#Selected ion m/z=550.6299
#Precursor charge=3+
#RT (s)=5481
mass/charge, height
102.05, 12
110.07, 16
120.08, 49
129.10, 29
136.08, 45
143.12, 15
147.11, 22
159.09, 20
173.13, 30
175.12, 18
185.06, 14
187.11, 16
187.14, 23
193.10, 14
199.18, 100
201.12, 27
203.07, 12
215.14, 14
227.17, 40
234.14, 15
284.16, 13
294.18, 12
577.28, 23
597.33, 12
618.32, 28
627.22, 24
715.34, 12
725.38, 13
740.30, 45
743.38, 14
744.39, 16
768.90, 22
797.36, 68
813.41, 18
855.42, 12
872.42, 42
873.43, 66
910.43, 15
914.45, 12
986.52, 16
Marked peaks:
y1: 175.12
y10++: 618.32
y12++: 725.38
y13++: 768.90
b2: 201.12
b3-H2O: 284.16
b8-H2O: 873.43
b9-H2O: 986.52
a2: 173.13
imm. E: 102.05
Top candidate: ISTLLDM[Oxidation]TLKDVER - 90%
Precursor error: -1.6 ppm
Cleavages seen: 4 of 13
Stretches of unproven order: T3-L4, L5-E13

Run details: The digest was prepared with trypsin. Acquisition details: instrument Orbitrap Exploris 480, fragmentation HCD.